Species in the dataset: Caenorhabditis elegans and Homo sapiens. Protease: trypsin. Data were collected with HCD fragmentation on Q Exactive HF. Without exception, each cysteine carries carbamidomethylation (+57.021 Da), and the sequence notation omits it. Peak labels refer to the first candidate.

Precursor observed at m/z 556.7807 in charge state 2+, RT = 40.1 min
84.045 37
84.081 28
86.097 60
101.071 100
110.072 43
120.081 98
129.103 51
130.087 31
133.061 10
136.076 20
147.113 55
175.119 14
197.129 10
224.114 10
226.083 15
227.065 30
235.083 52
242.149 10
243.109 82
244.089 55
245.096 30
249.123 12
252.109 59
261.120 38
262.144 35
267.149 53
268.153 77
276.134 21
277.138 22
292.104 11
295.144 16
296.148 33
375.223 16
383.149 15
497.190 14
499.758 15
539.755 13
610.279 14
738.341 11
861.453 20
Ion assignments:
m/z 84.05: Imm-Q-NH3
m/z 84.08: Imm-K-NH3
m/z 86.10: Imm-L/I
m/z 101.07: Imm-Q
m/z 110.07: Imm-H
m/z 129.10: y1-H2O
m/z 130.09: y1-NH3
m/z 147.11: y1
m/z 224.11: a2
m/z 235.08: b2-NH3
m/z 252.11: b2
m/z 262.14: y2
m/z 375.22: y3
m/z 383.15: b3
m/z 497.19: b4
m/z 499.76: y8++
m/z 610.28: b5
m/z 738.34: b6
m/z 861.45: y7
Proposed peptides:
- NHMNLQIDK, probability 0.99
PTMs: none | Molecular formula: C46H77N15O15S | Matched intensity: 50% | Neutral mass: 1111.547 Da | Residues whose order the peaks leave open: none